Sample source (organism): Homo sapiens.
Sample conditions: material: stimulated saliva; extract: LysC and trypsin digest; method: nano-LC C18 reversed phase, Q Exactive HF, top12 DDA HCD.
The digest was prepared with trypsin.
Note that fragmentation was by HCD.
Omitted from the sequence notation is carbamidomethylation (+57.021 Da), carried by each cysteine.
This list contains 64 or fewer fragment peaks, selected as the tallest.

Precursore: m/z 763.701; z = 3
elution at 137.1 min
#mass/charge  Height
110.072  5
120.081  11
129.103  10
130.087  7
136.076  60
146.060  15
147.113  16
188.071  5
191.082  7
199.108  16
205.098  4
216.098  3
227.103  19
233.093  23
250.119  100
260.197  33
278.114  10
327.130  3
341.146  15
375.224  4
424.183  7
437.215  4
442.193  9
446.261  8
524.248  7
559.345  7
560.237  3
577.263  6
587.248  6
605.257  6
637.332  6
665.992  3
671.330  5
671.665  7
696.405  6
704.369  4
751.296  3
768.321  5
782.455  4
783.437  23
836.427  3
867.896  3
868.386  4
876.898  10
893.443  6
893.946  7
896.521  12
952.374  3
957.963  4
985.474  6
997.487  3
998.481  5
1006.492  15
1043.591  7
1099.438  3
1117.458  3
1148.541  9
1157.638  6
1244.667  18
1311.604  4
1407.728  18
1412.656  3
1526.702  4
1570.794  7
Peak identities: 110.072 [immonium H] | 120.081 [immonium F] | 129.103 [y1-18] | 130.087 [y1-17] | 136.076 [immonium Y] | 147.113 [y1] | 199.108 [internal PE-28] | 216.098 [internal NT] | 227.103 [internal PE] | 250.119 [a2] | 260.197 [y2] | 278.114 [b2] | 341.146 [internal PEN] | 375.224 [y3] | 437.215 [internal HLAN(deam)] | 442.193 [internal PENT] | 446.261 [y4] | 559.345 [y5] | 605.257 [internal PENTY] | 671.330 [y17(3+)] | 671.665 [y17(3+) isotope] | 696.405 [y6] | 704.369 [y12(2+)] | 768.321 [internal PENTYY] | 783.437 [y7] | 836.427 [y14(2+)] | 893.443 [y15(2+)] | 893.946 [y15(2+) isotope] | 896.521 [y8] | 957.963 [y16(2+)] | 997.487 [y17-18(2+)] | 1006.492 [y17(2+)] | 1043.591 [y9] | 1157.638 [y10] | 1244.667 [y11] | 1407.728 [y12] | 1570.794 [y13]
Match: NYPENTYYSNFISHLAN(deam)IK (prob. 99%)
Modified residues: deamidation on N17; Molecular formula: C105H149N25O33; Calculated monoisotopic mass: 2288.0750 Da; Species: Homo sapiens; Precursor neutral mass: 2288.081 Da; Stretches of unproven order: N1-Y2